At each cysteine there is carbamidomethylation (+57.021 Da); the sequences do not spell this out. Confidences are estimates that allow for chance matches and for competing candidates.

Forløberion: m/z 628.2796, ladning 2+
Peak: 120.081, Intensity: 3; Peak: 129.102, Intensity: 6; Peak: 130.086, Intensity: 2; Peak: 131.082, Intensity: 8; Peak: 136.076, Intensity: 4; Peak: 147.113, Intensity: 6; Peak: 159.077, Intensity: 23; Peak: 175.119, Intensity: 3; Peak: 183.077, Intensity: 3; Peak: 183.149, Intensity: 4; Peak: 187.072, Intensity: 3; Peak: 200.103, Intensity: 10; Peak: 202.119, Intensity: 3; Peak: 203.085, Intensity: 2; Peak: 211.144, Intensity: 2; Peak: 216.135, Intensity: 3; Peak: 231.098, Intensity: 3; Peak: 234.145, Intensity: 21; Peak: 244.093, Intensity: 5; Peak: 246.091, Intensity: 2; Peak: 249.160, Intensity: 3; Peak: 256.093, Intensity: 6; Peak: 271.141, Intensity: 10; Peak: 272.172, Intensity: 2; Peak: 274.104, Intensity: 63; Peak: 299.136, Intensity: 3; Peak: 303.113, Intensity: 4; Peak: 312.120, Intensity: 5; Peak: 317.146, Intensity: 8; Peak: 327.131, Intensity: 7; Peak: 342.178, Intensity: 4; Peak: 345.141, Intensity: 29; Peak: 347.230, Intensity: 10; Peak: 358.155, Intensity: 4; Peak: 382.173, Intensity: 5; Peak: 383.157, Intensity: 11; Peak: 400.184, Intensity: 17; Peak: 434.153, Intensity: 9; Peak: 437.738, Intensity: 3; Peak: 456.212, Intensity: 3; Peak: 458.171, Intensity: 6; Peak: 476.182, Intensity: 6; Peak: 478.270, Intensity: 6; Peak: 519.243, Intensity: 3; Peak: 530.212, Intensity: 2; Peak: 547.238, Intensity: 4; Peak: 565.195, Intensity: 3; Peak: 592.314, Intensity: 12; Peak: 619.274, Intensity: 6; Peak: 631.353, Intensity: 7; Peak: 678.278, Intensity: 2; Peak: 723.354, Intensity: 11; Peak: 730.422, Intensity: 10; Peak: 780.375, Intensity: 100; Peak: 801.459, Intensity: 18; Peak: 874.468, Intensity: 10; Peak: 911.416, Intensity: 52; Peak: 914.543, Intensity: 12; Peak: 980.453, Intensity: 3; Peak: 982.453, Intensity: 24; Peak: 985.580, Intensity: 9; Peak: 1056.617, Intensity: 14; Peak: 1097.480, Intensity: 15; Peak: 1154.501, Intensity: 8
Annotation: 780.38 y7, 274.10 b3, 911.42 y8, 345.14 b4, 982.45 y9, 159.08 b2, 234.15 y2, 1097.48 y10, 592.31 y5, 723.35 y6, 347.23 y3, 434.15 MGMN internal, 131.08 a2, 1154.50 y11, 317.15 a4, 327.13 b4-H2O, 147.11 y1, 478.27 y4, 129.10 y1-H2O, 458.17 b5-H2O, 619.27 p-H2O 2+, 476.18 b5, 256.09 b3-H2O, 244.09 GDA internal, 303.11 GMN internal, 187.07 DA internal, 216.14 y2-H2O, 456.21 y8 2+, 246.09 MN internal, 130.09 y1-NH3, 203.09 AM internal
Candidates: {"TGDAMGMNMISK": "99%"}
Modified residues: none
Elemental formula: C49H86N14O18S3
Calculated mass: 1254.5407 Da
Precursor mass error: +3.2 ppm
Backbone bonds with an ion: 11 of 11
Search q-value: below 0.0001
Precursor neutral mass: 1254.545 Da
Order not fixed by the main ion series: none
Likely co-fragmented peptide: AQAALAVNISAAR, charge 2, m/z 628.36; its peaks: 175.12 y1, 200.10 b2, 271.14 b3, 342.18 b4, 631.35 y6, 730.42 y7, 801.46 y8, 914.54 y9, 985.58 y10, 1056.62 y11

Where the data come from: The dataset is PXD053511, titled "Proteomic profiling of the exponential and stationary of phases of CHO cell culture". Sample from Cricetulus griseus. Experimental condition: strain: CHO-K1GS (non-antibody producing); material: cell pellet; medium: CD FortiCHO with 4 mM L-glutamine; treatment: cycloheximide before harvest; dose: 100 µg/ml for 5 min; time: 96 h (exponential phase). Protein digestion was performed with trypsin. Mass spectrometer: Orbitrap Eclipse. Fragmentation method: HCD.